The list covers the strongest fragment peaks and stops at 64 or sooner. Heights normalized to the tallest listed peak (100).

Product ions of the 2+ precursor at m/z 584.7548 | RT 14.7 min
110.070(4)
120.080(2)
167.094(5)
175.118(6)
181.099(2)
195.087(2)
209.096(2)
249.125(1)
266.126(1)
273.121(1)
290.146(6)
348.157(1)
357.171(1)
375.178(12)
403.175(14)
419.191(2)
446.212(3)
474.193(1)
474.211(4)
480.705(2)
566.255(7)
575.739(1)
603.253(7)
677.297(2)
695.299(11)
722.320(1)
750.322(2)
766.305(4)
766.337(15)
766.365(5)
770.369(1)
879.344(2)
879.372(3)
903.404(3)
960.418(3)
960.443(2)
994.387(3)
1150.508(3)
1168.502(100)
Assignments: y1 175.118; y2 290.146; y3 419.191; y4 566.255; y5 695.299; y5 2+ 348.157; y6 766.337; y7 903.404; y8 960.418; y8 2+ 480.705; b2 209.096; b4 403.175; b5 474.211; b6 603.253; b7 750.322; b8 879.372; b9 994.387; y2-NH3 273.121; y5-H2O 677.297; a2 181.099; a4 375.178; a5 446.212; precursor-H2O 2+ 575.739; precursor 1168.502; int GH-CO 167.094; int GH 195.087; int GHA 266.126; imm. H 110.070; imm. F 120.080
Shortlist: {"(pyro)-QPGHAEFEDR": "99%"}
Mods: cyclisation to pyroglutamate on the N-terminus | Elemental formula: C50H69N15O18 | Precursor mass error: +0.5 ppm | Intensity explained: 91% | Observed mass: 1167.495 Da

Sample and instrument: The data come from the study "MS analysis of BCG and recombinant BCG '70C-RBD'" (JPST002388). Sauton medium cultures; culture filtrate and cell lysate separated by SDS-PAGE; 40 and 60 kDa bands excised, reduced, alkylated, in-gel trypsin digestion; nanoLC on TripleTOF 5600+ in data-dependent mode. Sample details: organism: Mycobacterium bovis BCG; medium: Sauton medium; extract: SDS-PAGE gel band, in-gel trypsin digest. Digested with trypsin. The data come from TripleTOF 5600.